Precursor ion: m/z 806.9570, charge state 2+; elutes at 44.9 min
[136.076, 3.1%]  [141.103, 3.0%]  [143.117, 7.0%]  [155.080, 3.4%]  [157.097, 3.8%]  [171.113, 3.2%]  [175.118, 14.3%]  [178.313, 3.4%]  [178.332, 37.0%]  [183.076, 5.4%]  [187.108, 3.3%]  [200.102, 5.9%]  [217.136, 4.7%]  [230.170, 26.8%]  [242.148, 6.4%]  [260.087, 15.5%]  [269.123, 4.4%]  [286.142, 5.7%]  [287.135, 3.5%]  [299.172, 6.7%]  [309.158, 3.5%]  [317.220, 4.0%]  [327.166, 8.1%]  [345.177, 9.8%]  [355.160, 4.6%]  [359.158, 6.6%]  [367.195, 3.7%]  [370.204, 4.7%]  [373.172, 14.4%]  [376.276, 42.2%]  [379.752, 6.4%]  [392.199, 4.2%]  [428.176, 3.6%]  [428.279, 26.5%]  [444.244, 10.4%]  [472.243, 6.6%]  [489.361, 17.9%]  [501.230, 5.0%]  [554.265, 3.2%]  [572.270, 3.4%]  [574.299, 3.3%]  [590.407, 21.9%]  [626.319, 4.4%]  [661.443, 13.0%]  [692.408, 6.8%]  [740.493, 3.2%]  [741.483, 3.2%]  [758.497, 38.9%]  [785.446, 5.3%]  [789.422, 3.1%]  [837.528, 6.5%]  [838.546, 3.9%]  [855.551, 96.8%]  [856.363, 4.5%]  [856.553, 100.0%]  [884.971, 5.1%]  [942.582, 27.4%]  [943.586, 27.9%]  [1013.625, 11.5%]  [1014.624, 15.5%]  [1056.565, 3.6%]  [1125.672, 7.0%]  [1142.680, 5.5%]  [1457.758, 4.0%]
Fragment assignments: 376.28: y1 | 489.36: y2 | 590.41: y3 | 661.44: y4 | 758.50: y5 | 855.55: y6 | 942.58: y7 | 1013.63: y8 | 187.11: b2 | 359.16: b4 | 472.24: b5 | 740.49: y5-18 | 444.24: a5 | 260.09: internal SDG | 269.12: internal QAS-18 | 286.14: internal DGL | 287.14: internal QAS | 299.17: internal GLQ | 367.20: internal PPAT | 373.17: internal SDGL | 230.17: tag ion | 856.55: y6 13C | 943.59: y7 13C
Call: VSDGLQASPPATLK[TMT6plex]
Match confidence: secure
Elemental formula: C68[13C]4H122N17[15N]O23 | Monoisotopic mass: 1611.9035 Da | Mass error: -2.5 ppm | Backbone bonds with an ion: 11 of 13 | Protein: Chondroitin sulfate proteoglycan 4 (CSPG4, Q6UVK1) | Residues: 642-655 | Measured neutral mass: 1611.899 Da

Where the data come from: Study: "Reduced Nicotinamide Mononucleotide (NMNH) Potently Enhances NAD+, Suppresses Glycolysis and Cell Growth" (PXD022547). Sample source (organism): Homo sapiens. The study tests whether reduced nicotinamide mononucleotide (NMNH) raises NAD+ and NADH more strongly than NMN and how it affects glycolysis, the TCA cycle and cell growth. Proteomics of human cultured cells treated with NMNH or control used TMT sixplex labelling, so each run holds a mix of conditions, apparently split into HPLC fractions. Sample details: material: cultured cells. Enzymatic digestion was performed using trypsin. For these measurements the instrument was Orbitrap Fusion Lumos and fragmentation was done by HCD.